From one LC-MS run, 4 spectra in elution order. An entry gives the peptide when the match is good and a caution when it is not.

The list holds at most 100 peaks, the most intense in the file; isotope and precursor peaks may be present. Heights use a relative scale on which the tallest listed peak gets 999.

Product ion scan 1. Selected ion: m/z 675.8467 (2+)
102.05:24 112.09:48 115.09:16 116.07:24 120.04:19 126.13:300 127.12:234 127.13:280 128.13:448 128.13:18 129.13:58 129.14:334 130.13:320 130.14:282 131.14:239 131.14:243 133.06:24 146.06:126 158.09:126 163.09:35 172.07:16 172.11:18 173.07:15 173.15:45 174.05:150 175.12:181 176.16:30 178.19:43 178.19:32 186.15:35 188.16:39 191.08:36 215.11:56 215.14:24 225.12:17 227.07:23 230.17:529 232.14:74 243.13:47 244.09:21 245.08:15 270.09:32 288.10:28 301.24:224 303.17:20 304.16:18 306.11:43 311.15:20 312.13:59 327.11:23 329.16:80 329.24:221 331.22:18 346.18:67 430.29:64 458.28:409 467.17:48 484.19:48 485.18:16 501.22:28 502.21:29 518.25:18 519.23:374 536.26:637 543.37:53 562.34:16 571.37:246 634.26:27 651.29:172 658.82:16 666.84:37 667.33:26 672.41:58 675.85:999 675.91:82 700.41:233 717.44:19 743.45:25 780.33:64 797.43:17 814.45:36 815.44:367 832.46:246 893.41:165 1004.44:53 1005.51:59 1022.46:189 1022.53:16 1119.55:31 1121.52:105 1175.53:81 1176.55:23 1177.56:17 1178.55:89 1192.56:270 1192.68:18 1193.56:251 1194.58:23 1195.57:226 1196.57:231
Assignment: (+229.16)-VELEDW(+3.99)NGR
How sure: very likely, 90%
Molecular formula: C55[13C]4H92N15[15N]O20; Intensity explained: 75%; Backbone bonds with an ion: 8 of 8; From protein: Fibrinogen gamma chain (FGG, P02679); Organism: Homo sapiens
Fragment assignments: 102.05 is imm(E) | 112.09 is imm(R-NH3) | 126.13 is reporter | 127.12 is reporter | 127.13 is reporter | 128.13 is reporter | 128.13 is reporter | 129.13 is reporter | 129.14 is reporter | 130.13 is reporter | 130.14 is reporter | 131.14 is reporter | 131.14 is reporter | 158.09 is y1-NH3 | 172.07 is int. NG | 175.12 is y1 | 215.11 is y2-NH3 | 215.14 is int. EL-CO | 225.12 is int. EL-H2O | 227.07 is int. ED-H2O | 230.17 is intact tag | 232.14 is y2 | 243.13 is int. EL | 245.08 is int. ED | 301.24 is a1 | 306.11 is int. DW(+3.99) | 329.16 is y3-NH3 | 329.24 is b1 | 346.18 is y3 | 430.29 is a2 | 458.28 is b2 | 518.25 is y4-H2O | 519.23 is y4-NH3 | 536.26 is y4 | 543.37 is a3 | 571.37 is b3 | 634.26 is y5-NH3 | 651.29 is y5 | 666.84 is precursor-H2O++ | 667.33 is precursor-NH3++ | 672.41 is a4 | 675.85 is precursor++ | 700.41 is b4 | 780.33 is y6 | 797.43 is b5-H2O | 815.44 is b5 | 893.41 is y7 | 1004.44 is y8-H2O | 1005.51 is b6 | 1022.46 is y8 | 1119.55 is b7

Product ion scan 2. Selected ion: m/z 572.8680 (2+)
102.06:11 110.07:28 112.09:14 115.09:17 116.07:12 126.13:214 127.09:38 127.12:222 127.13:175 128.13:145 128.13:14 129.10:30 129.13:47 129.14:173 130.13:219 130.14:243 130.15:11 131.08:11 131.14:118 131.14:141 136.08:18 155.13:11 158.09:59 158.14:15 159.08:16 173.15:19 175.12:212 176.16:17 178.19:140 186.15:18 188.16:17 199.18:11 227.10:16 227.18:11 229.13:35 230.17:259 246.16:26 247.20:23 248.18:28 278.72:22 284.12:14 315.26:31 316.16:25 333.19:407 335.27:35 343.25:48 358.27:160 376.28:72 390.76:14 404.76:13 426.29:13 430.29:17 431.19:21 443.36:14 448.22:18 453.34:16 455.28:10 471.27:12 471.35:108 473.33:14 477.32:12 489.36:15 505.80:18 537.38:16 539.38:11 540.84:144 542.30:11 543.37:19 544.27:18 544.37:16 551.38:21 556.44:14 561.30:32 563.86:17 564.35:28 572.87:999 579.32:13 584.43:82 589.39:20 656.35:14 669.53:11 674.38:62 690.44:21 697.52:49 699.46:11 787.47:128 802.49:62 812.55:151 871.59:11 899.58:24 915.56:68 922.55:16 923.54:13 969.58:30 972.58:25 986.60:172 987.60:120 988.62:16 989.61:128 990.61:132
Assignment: (+229.16)-KLILDSAR
How sure: toss-up, 55%
Runners-up: K(+229.16)LILDSAR, toss-up, 40%
The doubt is over which residue is modified.
From protein: Transketolase (TKT, P29401); Organism: Homo sapiens
Fragment assignments under the best match: 112.09 is imm(R-NH3) | 126.13 is reporter | 127.12 is reporter | 127.13 is reporter | 128.13 is reporter | 128.13 is reporter | 129.13 is reporter | 129.14 is reporter | 130.13 is reporter | 130.14 is reporter | 130.15 is reporter | 131.08 is int. SA-CO | 131.14 is reporter | 131.14 is reporter | 158.09 is y1-NH3 | 159.08 is int. SA | 175.12 is y1 | 199.18 is int. LI-CO | 227.18 is int. LI | 229.13 is y2-NH3 | 230.17 is intact tag | 246.16 is y2 | 316.16 is y3-NH3 | 333.19 is y3 | 358.27 is b1 | 431.19 is y4-NH3 | 443.36 is a2 | 448.22 is y4 | 453.34 is b2-H2O | 471.35 is b2 | 544.27 is y5-NH3 | 556.44 is a3 | 561.30 is y5 | 563.86 is precursor-H2O++ | 564.35 is precursor-NH3++ | 572.87 is precursor++ | 584.43 is b3 | 669.53 is a4 | 674.38 is y6 | 697.52 is b4 | 787.47 is y7 | 812.55 is b5 | 871.59 is a6 | 899.58 is b6

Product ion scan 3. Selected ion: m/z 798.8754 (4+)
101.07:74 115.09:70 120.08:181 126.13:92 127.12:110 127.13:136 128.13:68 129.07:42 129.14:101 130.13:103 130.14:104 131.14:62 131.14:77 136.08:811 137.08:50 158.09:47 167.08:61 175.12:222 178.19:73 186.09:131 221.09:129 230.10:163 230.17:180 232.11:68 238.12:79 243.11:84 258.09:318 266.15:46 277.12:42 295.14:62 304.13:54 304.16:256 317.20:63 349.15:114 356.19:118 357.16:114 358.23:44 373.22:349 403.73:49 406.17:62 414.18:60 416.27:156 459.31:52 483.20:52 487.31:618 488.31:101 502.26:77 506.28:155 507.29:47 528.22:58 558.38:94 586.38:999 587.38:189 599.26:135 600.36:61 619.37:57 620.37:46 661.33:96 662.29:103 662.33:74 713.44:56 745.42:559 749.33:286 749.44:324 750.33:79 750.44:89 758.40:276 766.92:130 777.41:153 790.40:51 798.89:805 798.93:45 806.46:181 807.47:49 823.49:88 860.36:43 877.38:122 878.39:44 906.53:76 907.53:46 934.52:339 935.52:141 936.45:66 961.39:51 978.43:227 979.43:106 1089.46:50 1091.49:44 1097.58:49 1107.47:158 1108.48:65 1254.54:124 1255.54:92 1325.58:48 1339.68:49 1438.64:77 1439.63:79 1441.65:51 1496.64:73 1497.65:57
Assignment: (+229.16)-SVAVYGQYGGQPC(+57.02)VGNAFETQSC(+57.02)EPTR picked at isotope +1
How sure: near certain, 99%
Molecular formula: C133[13C]4H208N37[15N]O46S2; Intensity explained: 71%; Backbone bonds with an ion: 21 of 26; From protein: Complement component C7 (C7, P10643); Organism: Homo sapiens
Fragment assignments: 101.07 is imm(Q) | 120.08 is imm(F) | 126.13 is reporter | 127.12 is reporter | 127.13 is reporter | 128.13 is reporter | 129.14 is reporter | 130.13 is reporter | 130.14 is reporter | 131.14 is reporter | 131.14 is reporter | 136.08 is imm(Y) | 137.08 is imm(Y) isotope | 158.09 is y1-NH3 | 175.12 is y1 | 186.09 is int. GQ | 221.09 is int. YG | 230.10 is int. PC(+57.02)-CO | 230.17 is intact tag | 243.11 is int. GGQ | 258.09 is int. PC(+57.02) | 277.12 is int. FE | 317.20 is b1 | 349.15 is int. YGQ | 356.19 is y3-NH3 | 357.16 is int. PC(+57.02)V | 373.22 is y3 | 406.17 is int. GQYG | 414.18 is int. PC(+57.02)VG | 416.27 is b2 | 459.31 is a3 | 487.31 is b3 | 488.31 is b3 isotope | 502.26 is y4 | 528.22 is int. PC(+57.02)VGN | 558.38 is a4 | 586.38 is b4 | 587.38 is b4 isotope | 599.26 is int. PC(+57.02)VGNA | 662.29 is y5 | 749.33 is y6 | 749.44 is b5 | 750.33 is y6 isotope | 750.44 is b5 isotope | 806.46 is b6 | 807.47 is b6 isotope | 860.36 is y7-NH3 | 877.38 is y7 | 878.39 is y7 isotope | 906.53 is a7 | 907.53 is a7 isotope | 934.52 is b7 | 935.52 is b7 isotope | 978.43 is y8 | 979.43 is y8 isotope | 1089.46 is y9-H2O | 1097.58 is b8 | 1107.47 is y9 | 1108.48 is y9 isotope | 1254.54 is y10 | 1255.54 is y10 isotope | 1325.58 is y11 | 1339.68 is b11 | 1439.63 is y12 | 1496.64 is y13 | 1497.65 is y13 isotope

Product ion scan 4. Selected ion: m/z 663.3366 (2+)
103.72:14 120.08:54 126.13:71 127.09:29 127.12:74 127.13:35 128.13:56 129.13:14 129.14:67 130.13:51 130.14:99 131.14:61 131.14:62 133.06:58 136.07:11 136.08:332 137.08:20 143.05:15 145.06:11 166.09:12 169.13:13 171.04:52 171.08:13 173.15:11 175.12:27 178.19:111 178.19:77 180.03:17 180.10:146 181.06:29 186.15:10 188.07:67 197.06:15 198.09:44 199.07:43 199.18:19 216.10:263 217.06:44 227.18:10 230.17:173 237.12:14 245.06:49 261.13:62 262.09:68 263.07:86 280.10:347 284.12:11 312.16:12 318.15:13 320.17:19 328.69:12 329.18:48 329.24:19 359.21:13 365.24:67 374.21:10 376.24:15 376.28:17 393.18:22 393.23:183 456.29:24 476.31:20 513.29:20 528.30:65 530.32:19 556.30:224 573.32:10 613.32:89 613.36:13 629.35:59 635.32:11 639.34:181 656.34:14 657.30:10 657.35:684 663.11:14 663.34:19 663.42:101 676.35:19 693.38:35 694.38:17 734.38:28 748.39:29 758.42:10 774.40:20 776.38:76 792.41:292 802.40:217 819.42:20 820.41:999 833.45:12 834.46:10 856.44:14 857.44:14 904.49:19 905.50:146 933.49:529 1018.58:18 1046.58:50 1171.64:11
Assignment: (+229.16)-YYTYLIM(+15.99)N
How sure: near certain, 99%
Molecular formula: C60[13C]4H93N10[15N]O17S; Intensity explained: 77%; Backbone bonds with an ion: 7 of 7; From protein: Complement C3 (C3, P01024); Organism: Homo sapiens
Fragment assignments: 126.13 is reporter | 127.12 is reporter | 127.13 is reporter | 128.13 is reporter | 129.13 is reporter | 129.14 is reporter | 130.13 is reporter | 130.14 is reporter | 131.14 is reporter | 131.14 is reporter | 133.06 is y1 | 136.08 is imm(Y) | 137.08 is imm(Y) isotope | 199.18 is int. LI-CO | 216.10 is y2-CH4SO | 227.18 is int. LI | 230.17 is intact tag | 261.13 is int. IM(+15.99) | 262.09 is y2-H2O | 263.07 is y2-NH3 | 280.10 is y2 | 329.18 is y3-CH4SO | 365.24 is a1 | 374.21 is int. LIM(+15.99) | 393.18 is y3 | 393.23 is b1 | 528.30 is a2 | 556.30 is b2 | 629.35 is a3 | 639.34 is b3-H2O | 657.35 is b3 | 663.34 is precursor++ | 792.41 is a4 | 802.40 is b4-H2O | 820.41 is b4 | 905.50 is a5 | 933.49 is b5 | 1018.58 is a6 | 1046.58 is b6

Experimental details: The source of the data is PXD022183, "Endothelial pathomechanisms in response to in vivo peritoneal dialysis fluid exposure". The sample was sourced from Homo sapiens. The study examines how exposure to conventional glucose-based peritoneal dialysis fluid changes the proteome of peritoneal vascular endothelium. Omental arterioles were micro-dissected from biopsies of children on peritoneal dialysis and of age-matched controls with normal renal function, then compared by TMT multiplexed proteomics; a parallel in vitro endothelial cell model tested dialysis fluid with and without alanyl-glutamine. Proteolytic enzyme: trypsin. Measured on Q Exactive (HCD).